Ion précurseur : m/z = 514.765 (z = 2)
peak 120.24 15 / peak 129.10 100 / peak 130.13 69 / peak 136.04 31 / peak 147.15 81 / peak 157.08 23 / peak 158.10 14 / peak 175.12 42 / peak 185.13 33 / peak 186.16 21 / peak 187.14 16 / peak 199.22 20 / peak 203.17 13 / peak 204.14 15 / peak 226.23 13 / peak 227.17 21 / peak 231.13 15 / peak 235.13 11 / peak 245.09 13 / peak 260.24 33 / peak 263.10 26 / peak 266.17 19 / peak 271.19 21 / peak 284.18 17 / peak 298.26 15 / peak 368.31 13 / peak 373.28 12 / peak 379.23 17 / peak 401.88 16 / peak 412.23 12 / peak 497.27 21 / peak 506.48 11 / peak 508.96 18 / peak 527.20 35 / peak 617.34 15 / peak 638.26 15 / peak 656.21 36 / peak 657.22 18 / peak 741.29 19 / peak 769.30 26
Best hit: [Ammonia-loss]-QDGKDEIIK, probability 0.99
Modified residues: ammonia loss on the N-terminus
Elemental formula: C44H73N11O17
Calculated monoisotopic mass: 1027.5186 Da
Share of listed intensity explained: 49%
Bonds covered: 7 of 8
Organism: Mus musculus
Residues whose order the peaks leave open: Q1-D2
Marked peaks: y1-H2O = 129.10; y1 = 147.15; a2 = 199.22; b2 = 227.17; y2 = 260.24; b3-H2O = 266.17; b3 = 284.18; y3 = 373.28; y7++ = 401.88; b4 = 412.23; b5 = 527.20; y5 = 617.34; b6-H2O = 638.26; b6 = 656.21; b6 M+1 = 657.22; b7 = 769.30

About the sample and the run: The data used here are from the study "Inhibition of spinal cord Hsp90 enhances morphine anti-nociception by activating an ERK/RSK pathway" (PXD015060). The sample analysed here came from Mus musculus. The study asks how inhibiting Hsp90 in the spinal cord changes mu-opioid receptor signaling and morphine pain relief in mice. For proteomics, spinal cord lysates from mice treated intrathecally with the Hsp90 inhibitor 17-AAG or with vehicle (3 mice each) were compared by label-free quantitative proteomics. Conditions of this sample: material: spinal cord lysate; extract: SDS-PAGE gel slice, in-gel trypsin digest. The mass spectrometer used for acquisition was Orbitrap Fusion Lumos. Fragment m/z values are accurate only to about 0.5.